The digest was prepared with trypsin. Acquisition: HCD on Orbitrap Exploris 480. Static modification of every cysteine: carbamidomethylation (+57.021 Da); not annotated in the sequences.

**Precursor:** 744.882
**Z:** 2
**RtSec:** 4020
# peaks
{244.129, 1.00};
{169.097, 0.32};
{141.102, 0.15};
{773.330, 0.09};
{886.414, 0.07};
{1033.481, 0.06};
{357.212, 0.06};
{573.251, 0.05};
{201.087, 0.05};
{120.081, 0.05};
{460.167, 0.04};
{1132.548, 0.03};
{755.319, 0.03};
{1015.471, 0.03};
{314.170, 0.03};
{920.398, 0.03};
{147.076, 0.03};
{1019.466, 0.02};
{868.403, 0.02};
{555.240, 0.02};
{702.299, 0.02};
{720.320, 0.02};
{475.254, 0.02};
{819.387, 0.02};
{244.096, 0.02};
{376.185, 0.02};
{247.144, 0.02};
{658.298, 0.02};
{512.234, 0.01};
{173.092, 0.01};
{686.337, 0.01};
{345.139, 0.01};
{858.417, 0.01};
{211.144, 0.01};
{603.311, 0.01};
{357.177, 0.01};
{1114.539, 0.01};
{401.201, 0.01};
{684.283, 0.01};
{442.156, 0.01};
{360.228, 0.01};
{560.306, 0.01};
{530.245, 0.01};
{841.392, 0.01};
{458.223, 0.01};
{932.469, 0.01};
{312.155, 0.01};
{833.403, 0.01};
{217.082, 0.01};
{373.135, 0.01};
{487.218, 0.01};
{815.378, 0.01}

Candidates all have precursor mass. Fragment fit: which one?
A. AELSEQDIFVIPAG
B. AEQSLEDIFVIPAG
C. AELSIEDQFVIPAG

Answer: A (AELSEQDIFVIPAG).

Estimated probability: 99%
What each peak is: imm(F) 120.081, internal PA-CO 141.102, y2 147.076, internal PA 169.097, a2 173.092, b2 201.087, internal IP 211.144, internal SE 217.082, y3 244.129, internal FV 247.144, b3 314.170, internal SEQ 345.139, internal QDI 357.177, y4 357.212, internal IFV 360.228, internal EQD 373.135, internal DIF 376.185, b4 401.201, internal LSEQ 458.223, internal SEQD 460.167, internal DIFV 475.254, b5-H2O 512.234, b5 530.245, b6 658.298, b7-H2O 755.319, b7 773.330, a8 858.417, b8-H2O 868.403, b8 886.414, b9-H2O 1015.471, b9 1033.481, b10-H2O 1114.539, b10 1132.548